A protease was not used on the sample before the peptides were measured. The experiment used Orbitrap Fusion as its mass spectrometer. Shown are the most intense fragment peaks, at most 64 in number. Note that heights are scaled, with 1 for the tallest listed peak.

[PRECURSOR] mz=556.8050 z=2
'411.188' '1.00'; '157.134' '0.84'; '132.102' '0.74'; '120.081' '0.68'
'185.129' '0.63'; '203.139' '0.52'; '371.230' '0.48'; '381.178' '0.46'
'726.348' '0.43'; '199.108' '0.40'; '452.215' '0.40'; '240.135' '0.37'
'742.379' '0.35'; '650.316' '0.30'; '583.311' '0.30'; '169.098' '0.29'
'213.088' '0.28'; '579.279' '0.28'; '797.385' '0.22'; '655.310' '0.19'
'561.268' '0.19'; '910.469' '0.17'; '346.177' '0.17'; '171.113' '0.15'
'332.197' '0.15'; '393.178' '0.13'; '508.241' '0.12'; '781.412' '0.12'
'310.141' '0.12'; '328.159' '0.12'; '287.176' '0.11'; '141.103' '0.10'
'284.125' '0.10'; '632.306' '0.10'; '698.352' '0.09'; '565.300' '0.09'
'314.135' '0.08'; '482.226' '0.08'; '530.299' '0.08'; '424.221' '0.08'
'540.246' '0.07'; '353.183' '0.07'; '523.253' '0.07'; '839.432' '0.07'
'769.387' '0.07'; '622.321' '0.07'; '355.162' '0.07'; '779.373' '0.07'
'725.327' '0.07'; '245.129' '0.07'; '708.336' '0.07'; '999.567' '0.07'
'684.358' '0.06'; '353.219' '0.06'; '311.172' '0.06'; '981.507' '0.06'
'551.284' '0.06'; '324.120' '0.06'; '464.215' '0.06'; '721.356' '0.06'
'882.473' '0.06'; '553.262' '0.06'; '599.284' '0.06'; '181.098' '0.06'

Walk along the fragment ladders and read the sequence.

The precursor m/z of 556.8050 at charge 2+ translates to a neutral mass of 1111.595 Da.

Beginning at water plus a proton (19.018), read the y ions from the C-terminus:
y1 132.102: +113.084 = L/I
y2 203.139: +71.037 = A
y4 371.230: +168.091 = a gap consistent with A + P
y6 583.311: +212.081 = a gap consistent with D + P
y7 684.358: +101.047 = T
y8 781.412: +97.054 = P
Interval from the last y ion to the full peptide (MH+): 331.19 = an unassigned stretch

Reading from the N-terminal end, the b series starts at a proton (1.007):
b2 185.129: +184.122 = a gap consistent with A + L/I
b3 332.197: +147.068 = F
b5 530.299: +198.102 = a gap consistent with P + T
b7 742.379: +212.080 = a gap consistent with D + P
b8 839.432: +97.053 = P
b9 910.469: +71.037 = A
b10 981.507: +71.038 = A
What remains between the final b ion and the whole peptide (MH+, less water)? 113.09 = L/I

What the steps support is [184.122 Da]FPT[212.080 Da]PAAL; they leave the rest open. L = Leu or Ile.

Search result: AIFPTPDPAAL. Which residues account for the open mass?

184.122 = AI (calculated 184.121)
212.080 = PD (calculated 212.080)
The peptide's calculated mass is 1111.591 Da.

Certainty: 0.99
Assigned peaks: F immonium 120.081; y1 132.102; int(PA-CO) 141.103; a2 157.134; int(PA) 169.098; int(PT-CO) 171.113; int(PT-H2O) 181.098; b2 185.129; int(PT) 199.108; y2 203.139; int(PD) 213.088; int(PAA) 240.135; int(FP) 245.129; int(DPA) 284.125; int(PDP) 310.141; int(TPD) 314.135; b3 332.197; int(FPT) 346.177; y4-H2O 353.219; int(DPAA) 355.162; y4 371.230; int(PDPA) 381.178; int(PTPD) 411.188; int(PDPAA) 452.215; int(PTPDP) 508.241; b5 530.299; y6-H2O 565.300; int(PTPDPA) 579.279; y6 583.311; y7 684.358; b7 742.379; y8 781.412; b8 839.432; a9 882.473; b9 910.469; b10 981.507